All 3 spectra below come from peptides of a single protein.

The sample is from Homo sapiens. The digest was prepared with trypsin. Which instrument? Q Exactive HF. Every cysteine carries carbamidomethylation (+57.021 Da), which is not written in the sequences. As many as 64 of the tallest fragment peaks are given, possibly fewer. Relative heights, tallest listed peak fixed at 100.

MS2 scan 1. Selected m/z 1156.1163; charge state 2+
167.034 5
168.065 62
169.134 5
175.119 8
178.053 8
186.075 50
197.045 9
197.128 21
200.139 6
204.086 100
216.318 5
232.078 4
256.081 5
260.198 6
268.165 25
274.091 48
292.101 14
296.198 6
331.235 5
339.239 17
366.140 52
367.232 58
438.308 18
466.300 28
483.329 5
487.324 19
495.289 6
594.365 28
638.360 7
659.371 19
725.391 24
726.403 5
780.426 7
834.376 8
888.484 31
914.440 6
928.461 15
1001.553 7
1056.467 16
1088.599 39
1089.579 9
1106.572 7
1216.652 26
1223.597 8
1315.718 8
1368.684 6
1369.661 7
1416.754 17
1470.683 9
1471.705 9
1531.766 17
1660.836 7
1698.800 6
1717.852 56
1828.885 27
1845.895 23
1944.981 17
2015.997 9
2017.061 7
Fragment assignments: {"260.198": "y2 +KL", "331.235": "y3 +A", "487.324": "y5 +GV", "659.371": "y7 +GD", "888.484": "y9 +TQ", "1001.553": "y10 +L", "1088.599": "y11 +S", "1216.652": "y12 +Q", "1315.718": "y13 +V", "1416.754": "y14 +T", "1531.766": "y15 +D", "1660.836": "y16 +E", "1717.852": "y17 +G", "1845.895": "y18 +Q", "1944.981": "y19 +V", "2015.997": "y20 +A", "1106.572": "y22++ +PV", "197.128": "b2 +VP", "296.198": "b3 +V", "367.232": "b4 +A", "466.300": "b5 +V", "594.365": "b6 +Q", "780.426": "b8 +GE", "1828.885": "y18-NH3", "914.440": "y18-H2O++", "169.134": "a2", "339.239": "a4", "438.308": "a5", "200.139": "internal-AK", "268.165": "internal-PVA", "495.289": "internal-PVAVQ"}
Ranking: {"VPVAVQGEDTVQSLTQGDGVAKL": "almost certain, 99%"}

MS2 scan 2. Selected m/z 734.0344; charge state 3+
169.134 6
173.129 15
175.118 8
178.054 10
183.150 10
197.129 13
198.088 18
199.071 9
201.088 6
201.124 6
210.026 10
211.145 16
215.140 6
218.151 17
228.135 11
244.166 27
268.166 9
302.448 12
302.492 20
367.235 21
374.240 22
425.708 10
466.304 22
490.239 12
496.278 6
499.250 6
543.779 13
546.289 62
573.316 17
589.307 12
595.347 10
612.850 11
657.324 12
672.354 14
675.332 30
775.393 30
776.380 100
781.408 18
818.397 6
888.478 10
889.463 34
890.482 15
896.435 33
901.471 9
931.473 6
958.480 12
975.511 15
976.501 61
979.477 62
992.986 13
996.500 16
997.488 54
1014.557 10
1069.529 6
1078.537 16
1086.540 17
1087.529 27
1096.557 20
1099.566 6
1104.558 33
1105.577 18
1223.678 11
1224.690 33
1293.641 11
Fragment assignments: {"218.151": "y2 +AK", "374.240": "y4 +GV", "546.289": "y6 +GD", "675.332": "y7 +Q(deam)", "776.380": "y8 +T", "889.463": "y9 +L", "976.501": "y10 +S", "1104.558": "y11 +Q", "197.129": "b2 +VP", "367.235": "b4 +VA", "466.304": "b5 +V", "595.347": "b6 +Q(deam)", "781.408": "b8 +GE", "896.435": "b9 +D", "997.488": "b10 +T", "1096.557": "b11 +V", "201.124": "y2-NH3", "657.324": "y7-H2O", "958.480": "y10-H2O", "1086.540": "y11-H2O", "1087.529": "y11-NH3", "543.779": "y11-H2O++", "979.477": "b10-H2O", "1078.537": "b11-H2O", "1293.641": "b13-H2O", "169.134": "a2", "215.140": "internal-LT", "228.135": "internal-VQ", "268.166": "internal-PVA", "496.278": "internal-PVAVQ(deam)"}
Ranking: {"VPVAVQ(deam)GEDTVQSLTQ(deam)GDGVAK": "highly likely, 95%"}

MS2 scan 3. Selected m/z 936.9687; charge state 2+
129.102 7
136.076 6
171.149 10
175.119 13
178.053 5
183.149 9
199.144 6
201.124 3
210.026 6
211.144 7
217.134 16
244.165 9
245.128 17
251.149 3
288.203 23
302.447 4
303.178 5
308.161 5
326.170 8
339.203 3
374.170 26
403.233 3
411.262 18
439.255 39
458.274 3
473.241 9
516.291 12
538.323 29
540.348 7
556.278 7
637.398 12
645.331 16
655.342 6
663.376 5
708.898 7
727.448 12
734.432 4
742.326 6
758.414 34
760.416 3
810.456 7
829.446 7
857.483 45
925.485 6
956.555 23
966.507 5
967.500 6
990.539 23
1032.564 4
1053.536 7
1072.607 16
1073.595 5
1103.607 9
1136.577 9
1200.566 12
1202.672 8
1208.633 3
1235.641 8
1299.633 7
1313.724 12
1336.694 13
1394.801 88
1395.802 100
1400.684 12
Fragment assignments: {"175.119": "y1 +R", "288.203": "y2 +L", "403.233": "y3 +D", "663.376": "y5 +FI", "810.456": "y6 +F", "925.485": "y7 +D", "1053.536": "y8 +Q", "1200.566": "y9 +M(ox)", "1299.633": "y10 +V", "1400.684": "y11 +T", "245.128": "b2 +PF", "374.170": "b3 +E", "473.241": "b4 +V", "1136.577": "y9-CH4SO", "1235.641": "y10-CH4SO", "1336.694": "y11-CH4SO", "556.278": "b5-H2O", "655.342": "b6-H2O", "217.134": "a2"}
Ranking: {"PFEVTVM(ox)QDFFIDLR": "almost certain, 99%"}

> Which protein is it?
Complement C3 (C3, P01024).